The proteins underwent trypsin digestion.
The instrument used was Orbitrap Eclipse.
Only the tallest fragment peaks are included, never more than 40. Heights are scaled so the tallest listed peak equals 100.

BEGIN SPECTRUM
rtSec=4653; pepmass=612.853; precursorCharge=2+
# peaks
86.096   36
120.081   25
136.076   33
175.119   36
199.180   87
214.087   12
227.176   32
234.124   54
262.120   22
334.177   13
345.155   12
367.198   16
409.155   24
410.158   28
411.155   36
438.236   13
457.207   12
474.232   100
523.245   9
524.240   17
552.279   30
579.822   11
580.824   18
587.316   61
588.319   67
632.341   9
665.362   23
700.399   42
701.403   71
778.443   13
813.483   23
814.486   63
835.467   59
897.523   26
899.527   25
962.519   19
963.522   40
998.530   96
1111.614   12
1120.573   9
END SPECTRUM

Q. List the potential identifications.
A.
* ILYGLINAYGK (0.99)

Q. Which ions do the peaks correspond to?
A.
L/I immonium 86.096
Y immonium 136.076
a2 199.180
b2 227.176
int. LYG 334.177
y3 367.198
y4 438.236
y5 552.279
y6 665.362
y7 778.443
y8 835.467
y9 998.530
y10 1111.614
Looks chimeric with: NFM[Oxidation]LLLPSDR, charge 2, m/z 611.32; its peaks: y1 175.119, b2 262.120, b3 409.155, y4 474.232, y5 587.316, y6 700.399, y7 813.483